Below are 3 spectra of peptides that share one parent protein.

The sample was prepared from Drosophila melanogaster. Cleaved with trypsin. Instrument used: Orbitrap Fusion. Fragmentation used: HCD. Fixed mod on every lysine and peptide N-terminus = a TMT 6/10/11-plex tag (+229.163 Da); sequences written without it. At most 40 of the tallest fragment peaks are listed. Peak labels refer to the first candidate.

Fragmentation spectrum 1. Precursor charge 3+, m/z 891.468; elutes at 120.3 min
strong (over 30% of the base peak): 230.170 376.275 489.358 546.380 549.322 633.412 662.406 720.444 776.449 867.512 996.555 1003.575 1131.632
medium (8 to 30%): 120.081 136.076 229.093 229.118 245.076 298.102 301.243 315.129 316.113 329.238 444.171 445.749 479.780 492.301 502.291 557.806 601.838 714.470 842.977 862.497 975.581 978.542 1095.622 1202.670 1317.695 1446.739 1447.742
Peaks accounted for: 376.28 is y1; 489.36 is y2; 546.38 is y3; 633.41 is y4; 720.44 is y5; 867.51 is y6; 996.56 is y7; 1095.62 is y8; 329.24 is b1; 492.30 is b2; 549.32 is b3; 662.41 is b4; 776.45 is b5; 1003.58 is b7; 1131.63 is b8; 1202.67 is b9; 1317.70 is b10; 1446.74 is b11; 978.54 is y7-H2O; 301.24 is a1; 975.58 is a7; 229.09 is internal NN; 229.12 is internal VE; 245.08 is internal DE; 298.10 is internal ADE-H2O; 315.13 is internal QAD; 316.11 is internal ADE; 444.17 is internal QADE; 120.08 is immonium F; 136.08 is immonium Y; 230.17 is whole tag; 1447.74 is b11 isotope
Best candidate: VYGLNNIQADEMVEFSSGLK
Certainty: 99%

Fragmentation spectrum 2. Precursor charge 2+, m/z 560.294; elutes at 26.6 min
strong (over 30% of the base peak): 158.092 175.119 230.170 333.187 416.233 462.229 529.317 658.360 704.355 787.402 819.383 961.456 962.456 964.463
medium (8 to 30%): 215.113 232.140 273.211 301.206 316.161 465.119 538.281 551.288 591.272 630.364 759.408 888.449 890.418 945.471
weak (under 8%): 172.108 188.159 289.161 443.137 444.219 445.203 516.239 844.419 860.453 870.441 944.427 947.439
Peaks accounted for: 175.12 is y1; 232.14 is y2; 333.19 is y3; 462.23 is y4; 591.27 is y5; 704.36 is y6; 819.38 is y7; 301.21 is b1; 416.23 is b2; 529.32 is b3; 658.36 is b4; 787.40 is b5; 888.45 is b6; 945.47 is b7; 158.09 is y1-NH3; 215.11 is y2-NH3; 316.16 is y3-NH3; 444.22 is y4-H2O; 445.20 is y4-NH3; 870.44 is b6-H2O; 273.21 is a1; 630.36 is a4; 759.41 is a5; 860.45 is a6; 551.29 is p-H2O++; 230.17 is whole tag
Best candidate: ADLEETGR
Certainty: 99%

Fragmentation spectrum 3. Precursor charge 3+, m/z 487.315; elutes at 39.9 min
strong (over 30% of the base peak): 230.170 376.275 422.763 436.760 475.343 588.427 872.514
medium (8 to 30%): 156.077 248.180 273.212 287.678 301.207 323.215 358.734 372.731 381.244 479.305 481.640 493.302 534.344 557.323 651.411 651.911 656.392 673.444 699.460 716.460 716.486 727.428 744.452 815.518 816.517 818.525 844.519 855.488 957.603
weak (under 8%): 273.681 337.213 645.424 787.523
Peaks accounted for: 376.28 is y1; 475.34 is y2; 588.43 is y3; 716.49 is y4; 787.52 is y5; 287.68 is b3++; 337.21 is b4++; 744.45 is b5; 372.73 is b5++; 872.51 is b6; 436.76 is b6++; 493.30 is b7++; 699.46 is y4-NH3; 557.32 is b3-NH3; 656.39 is b4-NH3; 727.43 is b5-NH3; 855.49 is b6-NH3; 716.46 is a5; 844.52 is a6; 481.64 is p-NH3+++; 230.17 is whole tag
Best candidate: RSTVAQIVK
Certainty: 99%

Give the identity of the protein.
ATP synthase subunit alpha, mitochondrial (blw, P35381).

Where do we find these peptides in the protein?
ADLEETGR (65-72), VYGLNNIQADEMVEFSSGLK (83-102), RSTVAQIVK (252-260).

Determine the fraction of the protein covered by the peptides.
37 of 552 residues; coverage 7%.